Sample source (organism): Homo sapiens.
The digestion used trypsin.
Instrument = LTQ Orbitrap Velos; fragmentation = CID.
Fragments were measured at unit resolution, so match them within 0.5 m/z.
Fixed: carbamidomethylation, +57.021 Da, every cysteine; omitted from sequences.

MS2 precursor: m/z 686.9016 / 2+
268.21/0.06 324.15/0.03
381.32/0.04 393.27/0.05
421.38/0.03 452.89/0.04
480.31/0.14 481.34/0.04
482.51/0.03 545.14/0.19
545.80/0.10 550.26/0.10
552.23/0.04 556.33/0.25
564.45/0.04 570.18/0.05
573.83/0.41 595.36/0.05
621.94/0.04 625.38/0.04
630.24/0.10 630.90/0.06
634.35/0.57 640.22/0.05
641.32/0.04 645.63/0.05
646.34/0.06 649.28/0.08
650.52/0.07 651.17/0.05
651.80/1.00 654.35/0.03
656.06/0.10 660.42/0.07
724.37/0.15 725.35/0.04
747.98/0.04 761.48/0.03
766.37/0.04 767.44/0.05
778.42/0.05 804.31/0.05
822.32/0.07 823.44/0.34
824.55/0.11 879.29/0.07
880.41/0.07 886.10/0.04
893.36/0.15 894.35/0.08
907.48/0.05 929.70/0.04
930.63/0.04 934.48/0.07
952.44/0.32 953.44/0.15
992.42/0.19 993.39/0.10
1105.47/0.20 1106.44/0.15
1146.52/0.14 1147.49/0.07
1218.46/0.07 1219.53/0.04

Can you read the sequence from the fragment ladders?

The precursor, m/z 686.9016 with charge state 2+, has neutral mass 1371.789 Da.

y series, reading in from the C-terminus, initial value water plus a proton (19.018):
y ion 268.21: +249.19 = unidentified residues
y ion 381.32: +113.11 = L/I
y ion 480.31: +98.99 = V
y ion 595.36: +115.05 = D
y ion 724.37: +129.01 = E
y ion 823.44: +99.07 = V
y ion 952.44: +129.00 = E
y ion 1146.52: +194.08 = a gap consistent with G + H, or P + P
Going from the last y ion to the whole peptide (MH+): 226.28 = a gap consistent with E + P, or L/I + L/I

b series read N-terminus first; origin at a proton (1.007):
b ion 550.26: +549.25 = unidentified residues
b ion 649.28: +99.02 = V
b ion 778.42: +129.14 = E
b ion 893.36: +114.94 = D
b ion 992.42: +99.06 = V
b ion 1105.47: +113.05 = L/I
b ion 1218.46: +112.99 = L/I
Going from the last b ion to the whole peptide (MH+ minus water): 136.33 = unidentified residues

These singly charged ions give only part of the sequence: <gap 226.28><gap 194.08>EVEDVLL<gap 136.33>. L stands for leucine or isoleucine, which have the same mass.

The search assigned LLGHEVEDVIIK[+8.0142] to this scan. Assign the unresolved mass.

226.28: LL, 226.168 by calculation
194.08: GH, 194.080 by calculation
136.33: K[+8.0142], 136.109 by calculation
Its calculated mass is 1371.785 Da, and the precursor gives 1371.789.

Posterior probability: 0.99
Fragment matches:
y2 268.21
y3 381.32
a4 393.27
y4 480.31
y4 iso1 481.34
y9^2 545.14
b5 550.26
y10^2 573.83
y5 595.36
y11^2 630.24
b6 649.28
y6 724.37
y6 iso1 725.35
b7 778.42
y7 823.44
y7 iso1 824.55
b8 893.36
b8 iso1 894.35
y8-18 934.48
y8 952.44
y8 iso1 953.44
b9 992.42
b9 iso1 993.39
b10 1105.47
b10 iso1 1106.44
y10 1146.52
y10 iso1 1147.49
b11 1218.46
b11 iso1 1219.53